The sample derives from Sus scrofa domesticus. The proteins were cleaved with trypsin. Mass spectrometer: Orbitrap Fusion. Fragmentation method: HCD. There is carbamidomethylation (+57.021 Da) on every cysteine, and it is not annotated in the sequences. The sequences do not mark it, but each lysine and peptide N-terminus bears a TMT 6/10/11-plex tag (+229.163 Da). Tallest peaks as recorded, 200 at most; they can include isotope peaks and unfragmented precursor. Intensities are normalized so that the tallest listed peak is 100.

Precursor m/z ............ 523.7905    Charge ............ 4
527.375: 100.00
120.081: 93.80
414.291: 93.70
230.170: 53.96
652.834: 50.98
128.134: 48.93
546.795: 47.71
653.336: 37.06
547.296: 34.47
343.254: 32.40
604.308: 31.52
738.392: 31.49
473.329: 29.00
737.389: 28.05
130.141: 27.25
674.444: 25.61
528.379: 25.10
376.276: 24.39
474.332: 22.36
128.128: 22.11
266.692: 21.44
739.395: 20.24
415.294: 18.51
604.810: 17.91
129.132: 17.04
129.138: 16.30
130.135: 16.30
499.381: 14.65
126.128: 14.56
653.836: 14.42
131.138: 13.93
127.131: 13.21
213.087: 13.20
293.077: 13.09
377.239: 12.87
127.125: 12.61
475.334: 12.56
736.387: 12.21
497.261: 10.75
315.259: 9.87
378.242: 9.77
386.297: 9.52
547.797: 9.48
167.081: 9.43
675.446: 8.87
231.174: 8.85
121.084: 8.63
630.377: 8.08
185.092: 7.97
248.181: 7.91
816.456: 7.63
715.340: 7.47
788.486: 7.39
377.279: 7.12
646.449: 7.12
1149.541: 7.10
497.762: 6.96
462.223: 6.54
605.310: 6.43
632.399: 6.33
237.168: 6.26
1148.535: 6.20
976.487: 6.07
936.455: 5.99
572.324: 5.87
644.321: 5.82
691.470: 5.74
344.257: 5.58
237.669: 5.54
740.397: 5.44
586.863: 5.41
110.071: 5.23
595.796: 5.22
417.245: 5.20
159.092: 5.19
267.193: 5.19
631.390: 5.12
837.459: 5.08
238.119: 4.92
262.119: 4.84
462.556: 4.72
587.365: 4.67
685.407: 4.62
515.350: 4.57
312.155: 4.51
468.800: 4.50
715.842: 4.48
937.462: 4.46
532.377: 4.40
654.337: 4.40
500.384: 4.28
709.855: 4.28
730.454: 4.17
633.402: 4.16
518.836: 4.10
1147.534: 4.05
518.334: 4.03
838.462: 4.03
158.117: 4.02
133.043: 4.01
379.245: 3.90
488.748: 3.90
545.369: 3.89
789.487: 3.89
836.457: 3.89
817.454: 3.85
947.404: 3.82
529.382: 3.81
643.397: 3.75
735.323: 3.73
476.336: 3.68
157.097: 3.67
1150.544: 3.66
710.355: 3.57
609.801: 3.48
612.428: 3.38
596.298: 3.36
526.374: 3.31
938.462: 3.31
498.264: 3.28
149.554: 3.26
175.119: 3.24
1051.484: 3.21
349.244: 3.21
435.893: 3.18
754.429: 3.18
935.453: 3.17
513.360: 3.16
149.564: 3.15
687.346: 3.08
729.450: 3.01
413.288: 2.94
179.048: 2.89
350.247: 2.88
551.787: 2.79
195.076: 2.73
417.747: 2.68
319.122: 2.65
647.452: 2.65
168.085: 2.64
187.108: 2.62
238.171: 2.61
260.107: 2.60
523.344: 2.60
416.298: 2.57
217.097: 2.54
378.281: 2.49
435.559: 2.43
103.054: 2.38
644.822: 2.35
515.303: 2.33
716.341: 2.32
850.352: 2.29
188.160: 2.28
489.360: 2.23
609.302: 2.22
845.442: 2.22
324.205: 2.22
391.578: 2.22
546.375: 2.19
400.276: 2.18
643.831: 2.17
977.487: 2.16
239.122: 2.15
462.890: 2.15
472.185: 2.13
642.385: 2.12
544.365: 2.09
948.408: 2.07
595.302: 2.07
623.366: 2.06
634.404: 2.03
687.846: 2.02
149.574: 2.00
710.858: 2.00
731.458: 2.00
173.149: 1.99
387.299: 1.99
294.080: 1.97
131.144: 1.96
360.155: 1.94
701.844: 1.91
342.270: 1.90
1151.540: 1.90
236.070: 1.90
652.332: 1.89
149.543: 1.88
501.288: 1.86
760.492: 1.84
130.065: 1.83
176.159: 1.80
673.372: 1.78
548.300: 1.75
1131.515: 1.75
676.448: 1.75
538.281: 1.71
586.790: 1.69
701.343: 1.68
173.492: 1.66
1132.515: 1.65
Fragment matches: 376.276 (y1), 532.377 (y2), 266.692 (y2(2+)), 324.205 (y3(2+)), 417.245 (y4(2+)), 497.261 (y5(2+)), 546.795 (y6(2+)), 604.308 (y7(2+)), 652.834 (y8(2+)), 435.559 (y8(3+)), 709.855 (y9(2+)), 343.254 (b1), 414.291 (b2), 527.375 (b3), 674.444 (b4), 788.486 (b5), 515.350 (y2-NH3), 630.377 (y3-NH3), 816.456 (y4-NH3), 976.487 (y5-NH3), 488.748 (y5-NH3(2+)), 538.281 (y6-NH3(2+)), 595.302 (y7-H2O(2+)), 595.796 (y7-NH3(2+)), 643.831 (y8-H2O(2+)), 644.321 (y8-NH3(2+)), 701.343 (y9-NH3(2+)), 315.259 (a1), 386.297 (a2), 499.381 (a3), 646.449 (a4), 760.492 (a5), 185.092 (int. PD-CO), 213.087 (int. PD), 260.107 (int. VC), 262.119 (int. FN), 312.155 (int. PDV), 472.185 (int. PDVC), 120.081 (imm(F)), 133.043 (imm(C(cam))), 159.092 (imm(W)), 230.170 (intact tag), 126.128 (tag reporter), 127.125 (tag reporter), 127.131 (tag reporter), 128.128 (tag reporter), 128.134 (tag reporter), 129.132 (tag reporter), 129.138 (tag reporter), 130.135 (tag reporter), 130.141 (tag reporter), 131.138 (tag reporter), 131.144 (tag reporter), 121.084 (imm(F)+i), 231.174 (intact tag+i), 267.193 (y2(2+)+i), 344.257 (b1+i), 377.279 (y1+i), 378.281 (y1+2i), 387.299 (a2+i), 415.294 (b2+i), 416.298 (b2+2i), 417.747 (y4(2+)+i), 435.893 (y8(3+)+i), 497.762 (y5(2+)+i), 498.264 (y5(2+)+2i), 500.384 (a3+i), 528.379 (b3+i), 529.382 (b3+2i), 547.296 (y6(2+)+i), 547.797 (y6(2+)+2i), 548.300 (y6(2+)+3i), 596.298 (y7-NH3(2+)+i), 604.810 (y7(2+)+i), 605.310 (y7(2+)+2i), 644.822 (y8-NH3(2+)+i), 647.452 (a4+i), 653.336 (y8(2+)+i), 653.836 (y8(2+)+2i), 654.337 (y8(2+)+3i), 675.446 (b4+i), 676.448 (b4+2i), 701.844 (y9-NH3(2+)+i), 710.355 (y9(2+)+i), 710.858 (y9(2+)+2i), 789.487 (b5+i), 817.454 (y4-NH3+i), 977.487 (y5-NH3+i)
Proposed peptides: {"LALFNPDVCWDRK": "99%"}
PTMs: only the fixed ones; Backbone bonds with an ion: 12 of 12; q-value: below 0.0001; Precursor neutral mass: 2091.133 Da; Residues the ladder does not order: none